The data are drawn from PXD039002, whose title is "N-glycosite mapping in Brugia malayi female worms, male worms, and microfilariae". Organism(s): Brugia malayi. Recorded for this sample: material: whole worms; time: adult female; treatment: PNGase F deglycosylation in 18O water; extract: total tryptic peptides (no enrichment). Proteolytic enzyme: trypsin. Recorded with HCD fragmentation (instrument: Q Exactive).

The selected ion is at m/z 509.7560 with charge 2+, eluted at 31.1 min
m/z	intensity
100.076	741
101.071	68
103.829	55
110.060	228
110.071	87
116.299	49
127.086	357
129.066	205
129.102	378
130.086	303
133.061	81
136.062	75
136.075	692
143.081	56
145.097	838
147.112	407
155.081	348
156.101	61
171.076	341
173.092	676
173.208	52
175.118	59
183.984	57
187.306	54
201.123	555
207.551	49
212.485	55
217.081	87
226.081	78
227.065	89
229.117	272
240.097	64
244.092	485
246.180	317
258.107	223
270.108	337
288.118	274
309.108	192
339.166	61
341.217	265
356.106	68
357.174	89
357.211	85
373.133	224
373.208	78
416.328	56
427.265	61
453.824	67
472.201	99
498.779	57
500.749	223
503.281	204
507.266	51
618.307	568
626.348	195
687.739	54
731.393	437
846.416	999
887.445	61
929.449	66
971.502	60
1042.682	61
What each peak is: 101.071: immonium Q, 129.102: y1-H2O, 130.086: y1-NH3, 145.097: a2, 147.112: y1, 155.081: b2-H2O, 173.092: b2, 201.123: internal DI-CO, 217.081: internal TD, 229.117: internal DI, 240.097: internal QE-H2O, 244.092: internal DQ, 246.180: y2, 258.107: internal QE, 270.108: b3-H2O, 288.118: b3, 357.174: internal IDQ, 357.211: y3-H2O, 373.133: internal DQE, 472.201: internal DIDQ, 500.749: parent-H2O(2+), 503.281: y4, 618.307: y5, 731.393: y6, 846.416: y7, 929.449: y8-H2O
Rank 1: ATDIDQEVK (prob. 99%)
Precursor mass error: -0.4 ppm
Observed mass: 1017.497 Da
Residues whose order the peaks leave open: A1-T2, Q6-E7